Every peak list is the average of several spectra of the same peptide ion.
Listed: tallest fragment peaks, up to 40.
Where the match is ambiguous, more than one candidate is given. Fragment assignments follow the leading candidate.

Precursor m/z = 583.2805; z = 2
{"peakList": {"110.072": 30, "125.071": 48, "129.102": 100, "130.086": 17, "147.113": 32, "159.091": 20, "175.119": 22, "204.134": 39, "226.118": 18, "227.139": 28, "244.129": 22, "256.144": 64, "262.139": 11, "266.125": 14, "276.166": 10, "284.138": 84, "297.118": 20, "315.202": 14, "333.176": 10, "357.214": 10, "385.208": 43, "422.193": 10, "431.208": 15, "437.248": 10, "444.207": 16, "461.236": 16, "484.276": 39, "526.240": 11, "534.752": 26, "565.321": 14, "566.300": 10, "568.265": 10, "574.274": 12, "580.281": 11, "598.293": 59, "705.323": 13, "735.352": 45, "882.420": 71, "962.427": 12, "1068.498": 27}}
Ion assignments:
110.072	imm(H)
129.102	y(1)-H2O
130.086	y(1)-NH3
147.113	y(1)
159.091	imm(W)
204.134	y(2)
256.144	a(2)
266.125	b(2)-H2O
284.138	b(2)
333.176	y(3)
422.193	FHH internal
431.208	b(3)
444.207	y(4)-NH3
461.236	y(4)
526.240	y(8)-NH3^2+
534.752	y(8)^2+
568.265	b(4)
574.274	parent-H2O^2+
580.281	y(5)-H2O
598.293	y(5)
705.323	b(5)
735.352	y(6)
882.420	y(7)
962.427	b(7)
1068.498	y(8)
Top candidate: PWFHHQEGK (almost certain)
Elemental formula: C55H72N16O13 | Monoisotopic mass: 1164.5465 Da | Bond coverage: 8 of 8 | Protein: Glycerophosphodiester phosphodiesterase, periplasmic (glpQ, P09394) | Location: 175-183

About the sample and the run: The sample is from Escherichia coli. The fragmentation method was HCD.